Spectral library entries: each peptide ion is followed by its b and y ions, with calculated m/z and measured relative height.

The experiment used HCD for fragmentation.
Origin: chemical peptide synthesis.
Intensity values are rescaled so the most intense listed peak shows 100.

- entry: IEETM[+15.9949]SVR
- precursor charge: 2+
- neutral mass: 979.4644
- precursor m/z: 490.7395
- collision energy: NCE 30
mass         RA [%]       Ion
175.119      19           y1
243.134      50           b2
274.187      41           y2
305.155      7            y5(2+)
361.219      43           y3
372.177      7            b3
508.255      33           y4
609.302      66           y5
738.345      100          y6
867.388      78           y7

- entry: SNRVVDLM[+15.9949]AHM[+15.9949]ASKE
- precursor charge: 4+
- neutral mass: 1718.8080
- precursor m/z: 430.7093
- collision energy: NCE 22
mass         RA [%]       Ion
148.060      6            y1
179.595      3            b3(2+)
202.082      2            b2
229.130      8            b4(2+)
276.155      3            y2
278.664      9            b5(2+)
336.177      8            b6(2+)
350.497      9            y9(3+)
358.183      14           b3
359.663      2            y6(2+)
363.187      3            y3
388.839      4            y10(3+)
395.182      10           y7(2+)
421.862      3            y11(3+)
434.225      2            y4
457.252      44           b4
468.699      25           y8(2+)
506.918      15           y13(3+)
525.241      30           y9(2+)
544.933      21           y14(3+)
556.320      5            b5
581.260      3            y5
582.755      100          y10(2+)
632.289      18           y11(2+)
671.347      9            b6
718.319      2            y6
784.431      1            b7
789.356      2            y7

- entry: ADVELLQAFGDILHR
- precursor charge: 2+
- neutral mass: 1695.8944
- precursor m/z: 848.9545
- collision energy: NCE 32
mass         RA [%]       Ion
175.119      20           y1
187.071      4            b2
286.140      25           b3
312.178      16           y2
415.182      50           b4
425.262      13           y3
528.266      46           b5
528.783      3            y9(2+)
538.346      31           y4
585.325      6            y10(2+)
641.350      16           b6
641.867      5            y11(2+)
653.373      6            y5
706.388      4            y12(2+)
710.394      40           y6
755.922      3            y13(2+)
769.409      5            b7
840.446      13           b8
857.463      67           y7
928.500      89           y8
987.515      2            b9
1056.558     100          y9
1169.643     66           y10
1282.727     22           y11
1411.769     6            y12

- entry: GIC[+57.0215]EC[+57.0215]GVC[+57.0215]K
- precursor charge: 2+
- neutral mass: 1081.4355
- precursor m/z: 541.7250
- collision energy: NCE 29
mass         RA [%]       Ion
147.113      12           y1
171.113      19           b2
307.143      29           y2
312.136      1            y5(2+)
331.143      11           b3
406.212      4            y3
456.672      78           y7(2+)
460.186      2            b4
463.233      18           y4
513.214      4            y8(2+)
623.264      39           y5
752.307      38           y6
776.307      1            b7
912.337      100          y7

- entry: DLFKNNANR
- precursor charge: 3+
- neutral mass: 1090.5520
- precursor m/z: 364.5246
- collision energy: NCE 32
mass         RA [%]       Ion
175.119      50           y1
229.118      5            b2
289.162      20           y2
358.694      16           y6(2+)
360.199      17           y3
432.228      6            y7(2+)
474.242      21           y4
588.285      100          y5
618.325      1            b5
716.380      10           y6

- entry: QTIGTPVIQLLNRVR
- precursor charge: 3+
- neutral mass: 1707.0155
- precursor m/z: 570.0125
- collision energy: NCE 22
mass         RA [%]       Ion
230.114      7            b2
343.198      1            b3
506.325      2            y8(2+)
555.859      2            y9(2+)
604.385      100          y10(2+)
654.909      10           y11(2+)
683.420      58           y12(2+)
739.962      30           y13(2+)
790.486      4            y14(2+)